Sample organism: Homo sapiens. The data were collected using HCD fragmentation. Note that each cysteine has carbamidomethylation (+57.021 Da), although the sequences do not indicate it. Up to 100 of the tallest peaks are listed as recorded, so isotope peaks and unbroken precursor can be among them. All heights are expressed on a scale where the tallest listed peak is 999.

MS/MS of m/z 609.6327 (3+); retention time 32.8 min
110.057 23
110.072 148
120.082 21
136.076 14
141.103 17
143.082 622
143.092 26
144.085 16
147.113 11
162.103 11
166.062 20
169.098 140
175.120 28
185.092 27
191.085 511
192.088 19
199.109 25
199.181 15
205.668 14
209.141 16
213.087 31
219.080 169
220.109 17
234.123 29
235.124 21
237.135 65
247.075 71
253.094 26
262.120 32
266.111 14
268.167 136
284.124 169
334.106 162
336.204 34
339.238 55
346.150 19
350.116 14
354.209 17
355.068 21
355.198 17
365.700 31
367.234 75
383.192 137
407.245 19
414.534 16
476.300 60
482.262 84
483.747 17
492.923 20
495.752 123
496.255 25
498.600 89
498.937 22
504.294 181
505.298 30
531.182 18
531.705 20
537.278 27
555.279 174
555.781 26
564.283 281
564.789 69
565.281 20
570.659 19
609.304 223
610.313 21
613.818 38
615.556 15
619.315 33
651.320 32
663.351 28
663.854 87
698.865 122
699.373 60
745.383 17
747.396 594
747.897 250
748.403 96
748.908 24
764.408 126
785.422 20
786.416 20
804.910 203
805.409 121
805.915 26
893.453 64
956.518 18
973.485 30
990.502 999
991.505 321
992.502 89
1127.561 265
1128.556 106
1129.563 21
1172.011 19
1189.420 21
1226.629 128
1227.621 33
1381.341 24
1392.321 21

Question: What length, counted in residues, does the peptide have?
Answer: A total of 17 residues.

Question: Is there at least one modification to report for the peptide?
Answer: No, nothing to report.

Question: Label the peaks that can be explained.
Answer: 175.120 [y1 +R], 537.278 [y5], 651.320 [y6 +N], 764.408 [y7 +L], 893.453 [y8 +E], 990.502 [y9 +P], 495.752 [y9^2], 1127.561 [y10 +H], 564.283 [y10^2], 1226.629 [y11 +V], 613.818 [y11^2], 663.351 [y12^2 +V], 698.865 [y13^2 +A], 747.396 [y14^2 +P], 498.600 [y14^3], 804.910 [y15^2 +D], 219.080 [b2 +SM], 334.106 [b3 +D], 555.279 [y10-18^2], 191.085 [a2], 141.103 [int. PA-28], 143.082 [int. AA], 169.098 [int. PA], 185.092 [int. DP-28], 209.141 [int. VH-28], 213.087 [int. DP], 237.135 [int. VH], 247.075 [int. MD], 268.167 [int. PAV], 284.124 [int. DPA], 336.204 [int. VVH], 367.234 [int. PAVV], 383.192 [int. DPAV], 504.294 [int. PAVVH], 110.072 [H immonium], 136.076 [Y immonium], 144.085 [int. AA iso1], 192.088 [a2 iso1], 496.255 [y9^2 iso1], 498.937 [y14^3 iso1], 505.298 [int. PAVVH iso1], 555.781 [y10-18^2 iso1], 564.789 [y10^2 iso1], 747.897 [y14^2 iso1], 748.403 [y14^2 iso2], 748.908 [y14^2 iso3], 805.409 [y15^2 iso1], 805.915 [y15^2 iso2], 991.505 [y9 iso1], 992.502 [y9 iso2], 1128.556 [y10 iso1], 1129.563 [y10 iso2], 1227.621 [y11 iso1]

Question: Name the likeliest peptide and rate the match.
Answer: SMDPAVVHPELNGAAYR - confident